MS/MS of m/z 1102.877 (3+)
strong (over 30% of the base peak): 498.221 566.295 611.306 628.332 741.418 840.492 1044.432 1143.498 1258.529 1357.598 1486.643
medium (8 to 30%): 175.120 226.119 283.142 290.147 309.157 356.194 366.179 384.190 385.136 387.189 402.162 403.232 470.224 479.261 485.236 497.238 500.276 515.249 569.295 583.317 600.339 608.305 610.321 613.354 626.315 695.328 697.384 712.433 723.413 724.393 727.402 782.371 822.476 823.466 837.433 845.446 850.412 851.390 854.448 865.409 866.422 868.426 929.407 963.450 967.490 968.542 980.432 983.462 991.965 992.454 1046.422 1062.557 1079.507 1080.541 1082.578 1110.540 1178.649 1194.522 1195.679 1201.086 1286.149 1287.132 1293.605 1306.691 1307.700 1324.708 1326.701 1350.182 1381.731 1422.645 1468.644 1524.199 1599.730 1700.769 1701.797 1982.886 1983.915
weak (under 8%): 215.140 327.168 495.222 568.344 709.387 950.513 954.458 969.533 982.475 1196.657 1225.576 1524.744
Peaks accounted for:
175.120,y1+ +R
290.147,y2+ +D
403.232,y3+ +L
566.295,y4+ +Y
695.328,y5+ +E
782.371,y6+ +S
929.407,y7+ +M(+15.99)
1044.432,y8+ +D
1143.498,y9+ +V
1258.529,y10+ +D
1357.598,y11+ +V
1486.643,y12+ +E
1599.730,y13+ +L
1700.769,y14+ +T
963.450,y16++ +PQ
1982.886,y17+ +G
991.965,y17++
402.162,b4+
515.249,b5+ +L
628.332,b6+ +I
741.418,b7+ +L
840.492,b8+ +V
968.542,b9+ +Q
1082.578,b10+ +N
1195.679,b11+ +L
1324.708,b12+ +E
1381.731,b13+ +G
865.409,y7-CH4SO+
980.432,y8-CH4SO+
1079.507,y9-CH4SO+
1293.605,y11-CH4SO+
1422.645,y12-CH4SO+
1468.644,y12-H2O+
1225.576,y21-NH3++
385.136,b4-NH3+
497.238,b5-H2O+
498.221,b5-NH3+
610.321,b6-H2O+
611.306,b6-NH3+
723.413,b7-H2O+
724.393,b7-NH3+
822.476,b8-H2O+
823.466,b8-NH3+
1178.649,b11-NH3+
1306.691,b12-H2O+
1307.700,b12-NH3+
600.339,a6+
215.140,int TL
226.119,int PQ
283.142,int GPQ
309.157,int PQT-H2O
327.168,int PQT
356.194,int QNL
384.190,int GPQT
387.189,int TGDL
485.236,int QNLE
569.295,int PQTLE
Proposed peptide: QTGDLILVQNLEGPQTLEVDVDM(+15.99)SEYLDR (confidence 0.99)
Modifications: oxidation on M23 | Elemental formula: C141H228N36O53S | Protein match: Fibulin-7 (FBLN7, Q53RD9) | Position in protein: 392-420 | Species: Homo sapiens | Neutral mass: 3305.609 Da | Order taken from the database: Q1-D4, P14-Q15

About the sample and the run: This one is from Homo sapiens. Digest: trypsin. How were the ions fragmented? By HCD.